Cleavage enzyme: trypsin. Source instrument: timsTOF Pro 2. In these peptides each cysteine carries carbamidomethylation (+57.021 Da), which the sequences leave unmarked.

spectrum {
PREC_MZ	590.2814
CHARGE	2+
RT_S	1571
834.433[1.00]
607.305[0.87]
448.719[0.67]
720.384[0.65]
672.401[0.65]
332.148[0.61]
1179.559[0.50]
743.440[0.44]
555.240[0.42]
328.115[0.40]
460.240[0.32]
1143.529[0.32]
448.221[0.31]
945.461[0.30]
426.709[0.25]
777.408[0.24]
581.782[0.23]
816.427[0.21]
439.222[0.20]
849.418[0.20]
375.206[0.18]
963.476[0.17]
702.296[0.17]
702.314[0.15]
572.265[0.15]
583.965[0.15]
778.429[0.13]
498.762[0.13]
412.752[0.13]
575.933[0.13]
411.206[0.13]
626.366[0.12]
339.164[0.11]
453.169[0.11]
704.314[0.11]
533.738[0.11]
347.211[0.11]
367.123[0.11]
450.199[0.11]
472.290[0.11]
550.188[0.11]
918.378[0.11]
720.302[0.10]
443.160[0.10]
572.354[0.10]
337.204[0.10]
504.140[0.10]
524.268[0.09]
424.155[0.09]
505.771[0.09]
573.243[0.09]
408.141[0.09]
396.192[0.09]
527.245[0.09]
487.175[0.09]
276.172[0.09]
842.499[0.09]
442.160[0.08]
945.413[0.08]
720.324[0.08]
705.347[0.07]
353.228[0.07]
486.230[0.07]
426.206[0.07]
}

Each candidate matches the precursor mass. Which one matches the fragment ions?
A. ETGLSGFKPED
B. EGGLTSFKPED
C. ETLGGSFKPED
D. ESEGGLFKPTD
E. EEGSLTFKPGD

Candidate D, ESEGGLFKPTD. Ion matches (b and y): 0 for A, 0 for B, 0 for C, 10 for D and 1 for E.

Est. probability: 0.99
Assignments:
- 332.148: y3
- 460.240: y4
- 607.305: y5
- 720.384: y6
- 777.408: y7
- 834.433: y8
- 963.476: y9
- 573.243: b6
- 720.324: b7
- 945.461: b9
- 816.427: y8-H2O
- 328.115: b3-H2O
- 442.160: b5-H2O
- 555.240: b6-H2O
- 702.314: b7-H2O
- 276.172: internal-FK